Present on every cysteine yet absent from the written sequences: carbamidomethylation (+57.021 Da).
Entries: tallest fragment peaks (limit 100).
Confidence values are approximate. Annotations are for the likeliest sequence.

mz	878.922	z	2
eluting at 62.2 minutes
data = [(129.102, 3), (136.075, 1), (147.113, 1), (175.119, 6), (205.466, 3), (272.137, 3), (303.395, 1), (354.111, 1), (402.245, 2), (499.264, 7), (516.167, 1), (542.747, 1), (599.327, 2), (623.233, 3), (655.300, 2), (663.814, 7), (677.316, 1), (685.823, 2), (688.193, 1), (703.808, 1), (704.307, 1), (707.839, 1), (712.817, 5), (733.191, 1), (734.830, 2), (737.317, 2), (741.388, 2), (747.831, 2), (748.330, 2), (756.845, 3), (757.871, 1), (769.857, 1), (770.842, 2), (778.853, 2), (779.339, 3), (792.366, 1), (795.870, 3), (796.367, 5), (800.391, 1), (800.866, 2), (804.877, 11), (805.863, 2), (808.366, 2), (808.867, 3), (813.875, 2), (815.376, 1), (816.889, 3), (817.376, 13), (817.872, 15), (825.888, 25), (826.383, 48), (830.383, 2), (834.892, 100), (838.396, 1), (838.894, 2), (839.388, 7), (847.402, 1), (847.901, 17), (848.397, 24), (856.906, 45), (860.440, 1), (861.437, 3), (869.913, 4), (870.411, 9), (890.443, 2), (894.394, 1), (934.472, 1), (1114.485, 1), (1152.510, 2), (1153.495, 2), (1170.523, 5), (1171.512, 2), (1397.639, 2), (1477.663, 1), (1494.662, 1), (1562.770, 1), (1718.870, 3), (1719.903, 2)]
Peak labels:
175.119,y1
402.245,y3
707.839,y11^2+
623.233,b5
779.339,b6
734.830,b12^2+
272.137,y2-17
499.264,y4-17
599.327,y5-18
1397.639,y11-17
756.845,y12-17^2+
869.913,precursor-18^2+
870.411,precursor-17^2+
136.075,immonium Y
Best hit: NLDIERPTYTNLNR with a calcium ion in place of two protons (+37.947 Da); the site is not settled
Confidence: toss-up, 40%
Also possible: something else, toss-up, 60%
Neutral mass: 1755.829 Da

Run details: The sample originates from Homo sapiens. Experimental condition: material: anti-Flag immunoprecipitate from whole-cell lysate; extract: Flag affinity pull-down, SDS-PAGE gel bands. Protein cleavage by trypsin. MS2 spectra: HCD, acquired on Q Exactive HF.